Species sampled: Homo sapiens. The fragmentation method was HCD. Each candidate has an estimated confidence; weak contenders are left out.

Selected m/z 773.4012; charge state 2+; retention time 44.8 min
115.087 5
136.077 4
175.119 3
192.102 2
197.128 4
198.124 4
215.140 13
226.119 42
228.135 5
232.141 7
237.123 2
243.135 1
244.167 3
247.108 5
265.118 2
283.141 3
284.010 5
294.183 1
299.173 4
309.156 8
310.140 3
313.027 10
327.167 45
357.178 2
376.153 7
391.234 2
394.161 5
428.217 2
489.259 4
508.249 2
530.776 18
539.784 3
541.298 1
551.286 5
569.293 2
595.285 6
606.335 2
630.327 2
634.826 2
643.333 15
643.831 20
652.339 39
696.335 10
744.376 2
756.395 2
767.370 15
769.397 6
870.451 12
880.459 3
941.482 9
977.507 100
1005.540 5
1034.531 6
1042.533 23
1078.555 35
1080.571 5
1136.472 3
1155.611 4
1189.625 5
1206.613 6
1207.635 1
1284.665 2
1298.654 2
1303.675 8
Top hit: ELPQTPLATSFEGR
P(correct): 99%
Chemical formula: C68H108N18O23 | Share of listed intensity explained: 71% | From protein: Arrestin domain-containing protein 3 (ARRDC3, Q96B67) | Observed mass: 1544.788 Da | Order not shown by the fragments: E1-L2, F11-E12
Assigned peaks:
115.087 5 ?
136.077 4 ?
175.119 3 y1+
192.102 2 ?
197.128 4 ?
198.124 4 internal PQ-CO
215.140 13 a2+
226.119 42 internal PQ
228.135 5 ?
232.141 7 y2+
237.123 2 ?
243.135 1 b2+
244.167 3 ?
247.108 5 ?
265.118 2 ?
283.141 3 ?
284.010 5 ?
294.183 1 ?
299.173 4 ?
309.156 8 internal PQT-H2O
310.140 3 ?
313.027 10 ?
327.167 45 internal PQT
357.178 2 ?
376.153 7 ?
391.234 2 ?
394.161 5 ?
428.217 2 ?
489.259 4 y9++
508.249 2 y4+
530.776 18 y10-H2O++
539.784 3 y10++
541.298 1 a5+
551.286 5 b5-H2O+
569.293 2 b5+
595.285 6 y5+
606.335 2 ?
630.327 2 ?
634.826 2 ?
643.333 15 y12-H2O++
643.831 20 y12-NH3++
652.339 39 y12++
696.335 10 y6+
744.376 2 ?
756.395 2 ?
767.370 15 y7+
769.397 6 ?
870.451 12 ?
880.459 3 y8+
941.482 9 ?
977.507 100 y9+
1005.540 5 ?
1034.531 6 ?
1042.533 23 ?
1078.555 35 y10+
1080.571 5 ?
1136.472 3 ?
1155.611 4 ?
1189.625 5 ?
1206.613 6 y11+
1207.635 1 ?
1284.665 2 ?
1298.654 2 ?
1303.675 8 y12+